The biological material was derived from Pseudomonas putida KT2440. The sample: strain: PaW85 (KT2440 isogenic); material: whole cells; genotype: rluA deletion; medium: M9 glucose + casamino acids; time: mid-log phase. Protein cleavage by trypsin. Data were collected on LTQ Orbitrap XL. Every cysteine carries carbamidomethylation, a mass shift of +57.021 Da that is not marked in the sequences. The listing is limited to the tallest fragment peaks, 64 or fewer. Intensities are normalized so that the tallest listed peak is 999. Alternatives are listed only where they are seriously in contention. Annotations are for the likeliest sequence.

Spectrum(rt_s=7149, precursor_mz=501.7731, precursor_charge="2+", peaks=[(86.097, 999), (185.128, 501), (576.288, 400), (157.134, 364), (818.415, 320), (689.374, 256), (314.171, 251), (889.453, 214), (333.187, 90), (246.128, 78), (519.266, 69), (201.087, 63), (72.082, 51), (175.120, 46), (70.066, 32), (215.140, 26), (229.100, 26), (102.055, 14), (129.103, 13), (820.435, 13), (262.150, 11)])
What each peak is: 86.097 [immonium L/I], 102.055 [immonium E], 157.134 [a2], 175.120 [y1], 185.128 [b2], 201.087 [internal AE], 262.150 [y2], 314.171 [b3], 333.187 [y3], 519.266 [y4], 576.288 [y5], 689.374 [y6], 818.415 [y7], 889.453 [y8]
Likeliest peptide: IAELGWASR (99%)
Molecular formula: C45H71N13O13; Monoisotopic mass: 1001.5294 Da; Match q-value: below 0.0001; Protein match: Uncharacterized protein (PP_1648, Q88MC5); Species: Pseudomonas putida; Observed mass: 1001.532 Da; Residues whose order the peaks leave open: none